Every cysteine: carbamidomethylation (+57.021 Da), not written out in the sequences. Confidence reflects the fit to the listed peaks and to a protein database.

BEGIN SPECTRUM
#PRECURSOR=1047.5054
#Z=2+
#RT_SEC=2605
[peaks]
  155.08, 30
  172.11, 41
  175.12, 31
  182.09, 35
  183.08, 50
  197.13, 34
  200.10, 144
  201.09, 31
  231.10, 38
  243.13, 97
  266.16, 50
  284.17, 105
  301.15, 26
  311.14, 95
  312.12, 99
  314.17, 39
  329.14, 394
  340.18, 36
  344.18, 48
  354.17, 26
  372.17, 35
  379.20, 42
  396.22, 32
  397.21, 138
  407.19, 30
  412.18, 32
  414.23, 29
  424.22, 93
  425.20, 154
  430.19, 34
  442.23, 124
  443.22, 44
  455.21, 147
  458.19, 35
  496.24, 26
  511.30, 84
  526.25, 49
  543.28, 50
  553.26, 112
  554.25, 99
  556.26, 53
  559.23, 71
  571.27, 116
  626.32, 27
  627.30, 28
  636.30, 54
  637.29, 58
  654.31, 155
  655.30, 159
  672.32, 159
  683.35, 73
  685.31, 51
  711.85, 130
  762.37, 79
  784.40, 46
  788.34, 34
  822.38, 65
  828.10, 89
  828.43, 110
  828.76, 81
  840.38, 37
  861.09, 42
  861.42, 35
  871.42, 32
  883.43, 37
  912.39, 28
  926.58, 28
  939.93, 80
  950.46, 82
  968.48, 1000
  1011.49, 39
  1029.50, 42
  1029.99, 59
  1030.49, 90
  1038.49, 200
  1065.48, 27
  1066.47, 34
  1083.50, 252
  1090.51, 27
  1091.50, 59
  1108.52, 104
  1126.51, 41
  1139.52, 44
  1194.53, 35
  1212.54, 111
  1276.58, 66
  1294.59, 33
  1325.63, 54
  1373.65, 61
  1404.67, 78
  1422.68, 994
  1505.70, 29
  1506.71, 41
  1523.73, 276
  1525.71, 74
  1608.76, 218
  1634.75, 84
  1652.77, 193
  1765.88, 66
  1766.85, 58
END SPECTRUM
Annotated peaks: y2 +HK (284.17), y4 +QV (511.30), y6 +GD (683.35), y7 +T (784.40), y8 +S (871.42), y9 +P (968.48), y10 +D (1083.50), y11 +E (1212.54), y12 +L (1325.63), y13 +P (1422.68), y13(2+) (711.85), y14 +T (1523.73), y14(2+) (762.37), y15 +E (1652.77), y16(2+) +I (883.43), b2 +QA (200.10), b3 +E (329.14), b4 +I (442.23), b5 +E (571.27), b6 +T (672.32), y2-18 (266.16), y9-18 (950.46), y10-18 (1065.48), y10-17 (1066.47), y11-18 (1194.53), y13-18 (1404.67), y14-17 (1506.71), y15-18 (1634.75), b2-18 (182.09), b2-17 (183.08), b3-18 (311.14), b3-17 (312.12), b4-18 (424.22), b4-17 (425.20), b5-18 (553.26), b5-17 (554.25), b6-18 (654.31), b6-17 (655.30), b10-18 (1108.52), a2 (172.11), a3 (301.15), a4 (414.23), a5 (543.28), parent-18(2+) (1038.49), int. AE (201.09), int. ET (231.10), int. EI (243.13), int. AEI (314.17), int. PLE (340.18), int. IET (344.18), int. EIE-18 (354.17), int. EIE (372.17), int. PLED (455.21), int. PSTGD (458.19)
ID: QAEIETPLEDPSTGDQVHK
Match probability: 99%
Elemental formula: C88H140N24O35
Mass error: +2.4 ppm
Intensity explained: 73%
Backbone bonds with an ion: 14 of 18
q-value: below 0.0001
Source protein: V-type proton ATPase subunit a (100116803, A0A7M7H6T3)
Location: 209-227
Measured neutral mass: 2092.996 Da
Order not shown by the fragments: Q1-A2, G14-D15, Q16-V17, H18-K19

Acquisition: The material is from Nasonia vitripennis. The protein sample was treated with trypsin for digestion. Spectra were acquired on Q Exactive HF.